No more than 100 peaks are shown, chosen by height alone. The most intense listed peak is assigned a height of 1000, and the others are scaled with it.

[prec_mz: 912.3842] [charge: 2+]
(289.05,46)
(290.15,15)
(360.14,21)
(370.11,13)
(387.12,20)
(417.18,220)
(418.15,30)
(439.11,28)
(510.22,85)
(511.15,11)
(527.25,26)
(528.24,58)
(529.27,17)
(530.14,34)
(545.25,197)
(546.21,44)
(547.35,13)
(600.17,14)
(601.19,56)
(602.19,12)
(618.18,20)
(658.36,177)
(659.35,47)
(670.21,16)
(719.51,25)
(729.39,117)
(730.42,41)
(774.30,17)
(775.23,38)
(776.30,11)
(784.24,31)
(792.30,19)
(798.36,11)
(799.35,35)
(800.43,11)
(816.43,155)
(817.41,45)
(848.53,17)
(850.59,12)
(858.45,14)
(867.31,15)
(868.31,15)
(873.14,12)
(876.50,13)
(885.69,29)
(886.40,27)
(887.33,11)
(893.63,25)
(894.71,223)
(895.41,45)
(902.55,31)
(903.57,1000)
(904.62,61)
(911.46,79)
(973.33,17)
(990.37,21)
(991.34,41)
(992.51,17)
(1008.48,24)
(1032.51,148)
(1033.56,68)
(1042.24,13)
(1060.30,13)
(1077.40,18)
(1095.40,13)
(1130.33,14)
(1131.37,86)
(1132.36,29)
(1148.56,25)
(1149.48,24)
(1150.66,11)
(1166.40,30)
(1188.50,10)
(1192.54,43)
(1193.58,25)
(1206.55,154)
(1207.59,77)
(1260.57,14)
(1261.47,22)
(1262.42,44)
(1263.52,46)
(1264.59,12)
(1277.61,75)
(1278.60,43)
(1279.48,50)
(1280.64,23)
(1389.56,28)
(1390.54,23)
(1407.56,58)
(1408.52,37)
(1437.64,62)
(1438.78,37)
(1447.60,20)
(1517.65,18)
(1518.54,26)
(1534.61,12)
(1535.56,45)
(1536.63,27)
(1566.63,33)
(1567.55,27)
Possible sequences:
* QEEC[+57.0215]AC[+71.0371]ESSALQGAGGR - fairly confident
Molecular formula: C69H114N24O30S2
Monoisotopic mass: 1822.7574 Da
Matched intensity: 54%
Protein match: Protrudin (Zfyve27, Q3TXX3)
Position in protein: 243-259
Protein's organism: Mus musculus
Order not shown by the fragments: Q1-E2, E7-S8, G15-R17
Peaks accounted for:
y3	289.05
y4	360.14
y5	417.18
y6	545.25
y7	658.36
y8	729.39
y9	816.43
y11	1032.51
y12	1206.55
y13	1277.61
y14	1437.64
y15	1566.63
b5	618.18
b8	1008.48
b9	1095.40
b10	1166.40
b11	1279.48
b12	1407.56
b14	1535.56
y6-H2O	527.25
y6-NH3	528.24
y9-NH3	799.35
y10-NH3	886.40
b4-NH3	530.14
b5-NH3	601.19
b6-NH3	775.23
b8-H2O	990.37
b8-NH3	991.34
b11-H2O	1261.47
b11-NH3	1262.42
b12-H2O	1389.56
b13-NH3	1447.60
b14-NH3	1518.54
y5 isotope	418.15
y6-NH3 isotope	529.27
y6 isotope	546.21
b5-NH3 isotope	602.19
y7 isotope	659.35
y8 isotope	730.42
b6-NH3 isotope	776.30
y9-NH3 isotope	800.43
y9 isotope	817.41
y10-NH3 isotope	887.33
b8-NH3 isotope	992.51
y11 isotope	1033.56
y12 isotope	1207.59
y13 isotope	1278.60
b11 isotope	1280.64
b12 isotope	1408.52
y14 isotope	1438.78
b14 isotope	1536.63
y15 isotope	1567.55

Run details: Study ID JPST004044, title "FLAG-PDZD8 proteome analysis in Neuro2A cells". The sample was sourced from Mus musculus. The sample: strain: Neuro2A; material: cells; extract: FLAG immunoprecipitate. The digestion used trypsin. Instrument of acquisition: LTQ Orbitrap. Expect fragment mass errors of up to 0.5 m/z.